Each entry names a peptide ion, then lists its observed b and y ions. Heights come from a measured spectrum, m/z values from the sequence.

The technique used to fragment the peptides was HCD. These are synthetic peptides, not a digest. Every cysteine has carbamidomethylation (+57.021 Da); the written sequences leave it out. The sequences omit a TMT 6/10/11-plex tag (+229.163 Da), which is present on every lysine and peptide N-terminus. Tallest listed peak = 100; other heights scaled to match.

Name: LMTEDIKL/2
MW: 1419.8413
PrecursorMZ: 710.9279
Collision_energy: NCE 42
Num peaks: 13
343.254 59 b1
474.295 32 b2
489.360 39 y2
575.342 14 b3
602.444 56 y3
645.381 7 b7 2+
704.385 16 b4
717.471 9 y4
819.412 100 b5
846.513 5 y5
932.496 11 b6
947.561 16 y6
1078.602 16 y7

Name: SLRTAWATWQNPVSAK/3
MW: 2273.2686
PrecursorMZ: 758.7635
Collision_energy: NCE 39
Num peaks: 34
293.697 3 b3 2+
317.202 4 b1
344.221 1 b4 2+
365.737 8 y5 2+
376.276 45 y1
379.740 2 b5 2+
430.286 2 b2
447.313 34 y2
472.779 7 b6 2+
508.298 10 b7 2+
534.345 100 y3
558.822 27 b8 2+
586.387 2 b3
630.351 3 y9 2+
633.413 23 y4
651.861 17 b9 2+
687.435 1 b4
715.891 36 b10 2+
730.466 69 y5
772.912 27 b11 2+
821.439 2 b12 2+
844.509 16 y6
870.973 1 b13 2+
914.489 1 b14 2+
944.552 3 b6
972.568 4 y7
1015.589 5 b7
1116.636 10 b8
1158.647 1 y8
1259.695 1 y9
1302.716 4 b9
1430.774 3 b10
1516.811 2 y11
1544.817 3 b11

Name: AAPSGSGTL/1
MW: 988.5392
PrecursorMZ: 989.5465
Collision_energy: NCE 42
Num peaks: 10
132.102 1 y1
233.150 3 y2
301.207 100 b1
372.244 42 b2
469.297 2 b3
556.329 5 b4
613.351 3 b5
618.309 3 y7
700.383 2 b6
757.404 2 b7

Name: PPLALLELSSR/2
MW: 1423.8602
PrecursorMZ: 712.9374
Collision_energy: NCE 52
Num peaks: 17
175.119 100 y1
262.151 24 y2
327.223 16 b1
349.183 19 y3
409.243 1 y7 2+
424.276 10 b2
462.267 36 y4
537.360 42 b3
591.310 4 y5
608.397 82 b4
704.394 3 y6
721.481 32 b5
817.478 3 y7
834.565 7 b6
888.515 5 y8
963.608 3 b7
1098.652 3 y10

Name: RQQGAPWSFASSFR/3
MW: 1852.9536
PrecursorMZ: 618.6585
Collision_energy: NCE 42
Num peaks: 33
175.119 67 y1
193.639 9 b1 2+
257.669 17 b2 2+
321.698 15 b3 2+
322.187 12 y2
350.209 54 b4 2+
385.727 63 b5 2+
386.271 13 b1
409.219 11 y3
434.254 64 b6 2+
494.238 2 y8 2+
496.251 35 y4
514.330 17 b2
527.293 30 b7 2+
542.764 2 y9 2+
567.289 56 y5
570.809 55 b8 2+
642.388 4 b3
644.343 23 b9 2+
679.862 15 b10 2+
699.410 25 b4
714.357 50 y6
723.378 6 b11 2+
770.447 38 b5
801.389 100 y7
840.428 4 b13 2+
867.500 2 b6
987.468 38 y8
1053.579 2 b7
1084.521 32 y9
1140.611 2 b8
1155.558 3 y10
1212.580 6 y11

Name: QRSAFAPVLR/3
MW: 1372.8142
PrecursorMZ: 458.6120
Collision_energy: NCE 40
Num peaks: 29
120.081 67 immonium F
175.119 100 y1
242.666 18 y4 2+
257.669 19 b2 2+
278.184 1 y5 2+
288.203 14 y2
301.185 9 b3 2+
336.703 11 b4 2+
358.229 15 b1
387.271 17 y3
410.237 38 b5 2+
430.753 1 y8 2+
445.756 93 b6 2+
484.324 70 y4
494.282 51 b7 2+
508.804 3 y9 2+
514.330 1 b2
543.817 12 b8 2+
555.361 29 y5
601.362 4 b3
672.399 5 b4
702.430 20 y6
773.467 15 y7
819.467 12 b5
860.499 19 y8
890.505 20 b6
987.557 1 b7
1016.600 2 y9
1086.626 2 b8

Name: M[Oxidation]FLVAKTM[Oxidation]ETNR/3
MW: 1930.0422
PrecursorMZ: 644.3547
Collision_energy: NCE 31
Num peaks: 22
175.119 100 y1
289.162 14 y2
377.206 45 b1
390.210 95 y3
519.252 10 y4
524.274 29 b2
562.800 14 y7 2+
582.864 67 b6 2+
598.319 33 y8 2+
633.388 33 b7 2+
637.358 33 b3
647.853 26 y9 2+
666.288 5 y5
704.395 33 y10 2+
706.906 26 b8 2+
736.427 29 b4
767.335 17 y6
771.427 57 b9 2+
777.929 83 y11 2+
807.464 17 b5
821.951 21 b10 2+
878.973 52 b11 2+

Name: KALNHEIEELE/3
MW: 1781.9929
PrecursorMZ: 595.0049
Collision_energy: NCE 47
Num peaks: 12
148.060 11 y1
261.145 3 y2
294.218 3 b1 2+
329.736 11 b2 2+
386.278 24 b3 2+
443.300 100 b4 2+
511.829 25 b5 2+
576.351 12 b6 2+
587.428 5 b1
658.465 3 b2
771.549 2 b3
885.592 9 b4

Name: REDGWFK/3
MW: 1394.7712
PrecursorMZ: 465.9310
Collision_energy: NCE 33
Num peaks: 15
193.639 1 b1 2+
258.161 3 b2 2+
262.176 4 y2 2+
315.674 100 b3 2+
344.185 8 b4 2+
376.276 26 y1
437.224 5 b5 2+
510.759 4 b6 2+
523.344 28 y2
630.341 2 b3
687.362 1 b4
709.423 3 y3
766.445 21 y4
873.442 1 b5
881.472 1 y5

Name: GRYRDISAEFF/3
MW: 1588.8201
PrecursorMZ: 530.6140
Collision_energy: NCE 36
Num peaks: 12
166.086 39 y1
313.155 11 y2
381.732 7 b4 2+
439.246 19 b5 2+
443.293 1 b2
495.788 2 b6 2+
539.304 14 b7 2+
574.822 26 b8 2+
606.356 1 b3
639.344 100 b9 2+
712.878 7 b10 2+
1277.680 1 b9

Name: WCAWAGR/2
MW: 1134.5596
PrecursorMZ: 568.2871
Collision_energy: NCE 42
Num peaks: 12
175.119 100 y1
232.140 19 y2
245.132 11 y4 2+
303.178 20 y3
416.250 36 b1
489.257 17 y4
560.294 22 y5
576.280 68 b2
647.317 82 b3
720.325 31 y6
833.397 24 b4
904.434 7 b5

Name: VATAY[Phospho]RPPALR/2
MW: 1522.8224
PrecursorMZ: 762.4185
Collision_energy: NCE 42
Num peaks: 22
175.119 71 y1
288.203 15 y2
329.239 100 b1
359.240 4 y3
400.276 54 b2
456.293 9 y4
501.323 28 b3
512.260 3 y8 2+
534.776 3 b7 2+
553.346 75 y5
562.784 1 y9 2+
572.361 30 b4
598.303 4 y10 2+
618.821 8 b9 2+
675.363 12 b10 2+
815.390 8 b5
952.476 3 y7
971.491 5 b6
1023.514 4 y8
1124.561 4 y9
1195.598 12 y10
1236.634 2 b9